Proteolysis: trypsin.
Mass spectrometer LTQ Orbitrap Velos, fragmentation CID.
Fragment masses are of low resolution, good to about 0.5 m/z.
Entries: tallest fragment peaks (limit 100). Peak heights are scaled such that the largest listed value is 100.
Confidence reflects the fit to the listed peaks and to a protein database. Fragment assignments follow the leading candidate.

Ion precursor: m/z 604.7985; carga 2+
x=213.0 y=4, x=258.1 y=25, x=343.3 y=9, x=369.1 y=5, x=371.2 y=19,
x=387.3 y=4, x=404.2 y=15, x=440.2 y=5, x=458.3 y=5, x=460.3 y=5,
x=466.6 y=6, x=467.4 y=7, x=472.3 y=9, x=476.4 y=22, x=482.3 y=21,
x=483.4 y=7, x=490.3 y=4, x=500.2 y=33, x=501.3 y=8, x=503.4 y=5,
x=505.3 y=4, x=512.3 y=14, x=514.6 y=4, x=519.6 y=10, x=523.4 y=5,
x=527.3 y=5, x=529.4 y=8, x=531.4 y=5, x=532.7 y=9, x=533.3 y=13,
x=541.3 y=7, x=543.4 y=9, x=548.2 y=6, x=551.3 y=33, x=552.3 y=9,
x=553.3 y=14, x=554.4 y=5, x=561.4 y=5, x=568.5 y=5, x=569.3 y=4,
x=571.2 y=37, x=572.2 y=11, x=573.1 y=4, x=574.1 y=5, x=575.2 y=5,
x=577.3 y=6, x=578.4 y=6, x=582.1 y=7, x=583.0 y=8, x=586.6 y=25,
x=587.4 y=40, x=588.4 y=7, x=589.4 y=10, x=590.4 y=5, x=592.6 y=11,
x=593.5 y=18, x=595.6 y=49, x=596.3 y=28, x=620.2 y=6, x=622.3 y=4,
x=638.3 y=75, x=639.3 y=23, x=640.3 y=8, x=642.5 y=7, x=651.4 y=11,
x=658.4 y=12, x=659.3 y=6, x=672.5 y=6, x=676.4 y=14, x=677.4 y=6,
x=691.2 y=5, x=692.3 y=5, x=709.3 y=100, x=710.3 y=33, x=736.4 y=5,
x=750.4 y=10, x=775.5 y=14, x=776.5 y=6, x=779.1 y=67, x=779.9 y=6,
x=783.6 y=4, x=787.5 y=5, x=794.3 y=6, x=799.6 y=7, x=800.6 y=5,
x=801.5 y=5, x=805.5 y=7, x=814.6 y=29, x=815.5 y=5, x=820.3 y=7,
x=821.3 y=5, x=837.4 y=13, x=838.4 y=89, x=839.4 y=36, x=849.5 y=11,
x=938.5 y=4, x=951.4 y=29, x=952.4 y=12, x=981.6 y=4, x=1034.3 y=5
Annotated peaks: 404.2 is y3, 551.3 is y4, 638.3 is y5, 709.3 is y6, 838.4 is y7, 951.4 is y8, 476.4 is y8^2, 532.7 is y9^2, 258.1 is b3, 371.2 is b4, 500.2 is b5, 571.2 is b6, 658.4 is b7, 805.5 is b8, 387.3 is y3-17, 620.2 is y5-18, 820.3 is y7-18, 482.3 is b5-18, 553.3 is b6-18, 787.5 is b8-18, 343.3 is a4, 472.3 is a5, 595.6 is parent-18^2, 483.4 is b5-18 M+1, 501.3 is b5 M+1, 552.3 is y4 M+1, 554.4 is b6-18 M+1, 572.2 is b6 M+1, 639.3 is y5 M+1, 659.3 is b7 M+1, 710.3 is y6 M+1, 839.4 is y7 M+1, 952.4 is y8 M+1
Top hit: SGLLEASFNDR
Certainty: almost certain
Bonds covered: 7 of 10 | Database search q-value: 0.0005 | Residues the ladder does not order: S1-G2, N9-R11